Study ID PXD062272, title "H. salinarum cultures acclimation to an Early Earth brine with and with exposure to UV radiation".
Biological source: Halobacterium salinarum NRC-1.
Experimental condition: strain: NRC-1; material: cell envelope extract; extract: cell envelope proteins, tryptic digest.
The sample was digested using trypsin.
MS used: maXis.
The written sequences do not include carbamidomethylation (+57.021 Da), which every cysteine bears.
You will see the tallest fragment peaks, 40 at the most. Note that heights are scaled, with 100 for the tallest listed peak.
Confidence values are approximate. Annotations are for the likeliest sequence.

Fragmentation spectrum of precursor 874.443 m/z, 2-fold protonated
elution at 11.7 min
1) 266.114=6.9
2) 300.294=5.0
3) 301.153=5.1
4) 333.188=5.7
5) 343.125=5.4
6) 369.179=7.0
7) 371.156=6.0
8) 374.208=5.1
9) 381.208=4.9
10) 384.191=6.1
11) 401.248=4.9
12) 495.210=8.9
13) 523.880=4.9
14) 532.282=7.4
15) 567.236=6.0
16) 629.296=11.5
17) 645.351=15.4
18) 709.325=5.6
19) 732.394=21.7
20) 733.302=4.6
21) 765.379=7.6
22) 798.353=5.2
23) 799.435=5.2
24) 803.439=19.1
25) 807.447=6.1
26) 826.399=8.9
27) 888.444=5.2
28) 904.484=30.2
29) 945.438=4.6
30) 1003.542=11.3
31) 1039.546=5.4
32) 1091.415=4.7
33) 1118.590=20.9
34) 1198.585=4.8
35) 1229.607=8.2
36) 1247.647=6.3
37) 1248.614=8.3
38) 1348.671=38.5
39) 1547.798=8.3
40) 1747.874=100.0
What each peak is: 532.28: y4; 732.39: y6 +SI; 803.44: y7 +A; 904.48: y8 +T; 1003.54: y9 +V; 1118.59: y10 +D; 1247.65: y11 +E; 1348.67: y12 +T; 945.44: b9; 1229.61: y11-H2O; 765.38: y14-H2O^2; 826.40: b8-H2O; 1198.59: b12-H2O; 1747.87: precursor; 301.15: int TAQ
Peptide call: VTAQTEDVTASIQQTR, high
Chemical formula: C71H122N22O29
Intensity explained: 65%
Bond coverage: 8 of 15
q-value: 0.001
Protein: Sensory rhodopsin I transducer (htr1, P0DMI3)
Position in protein: 388-403
Taxon: Halobacterium salinarum
Measured neutral mass: 1746.871 Da
Residues whose order the peaks leave open: V1-Q4, S11-I12, Q13-R16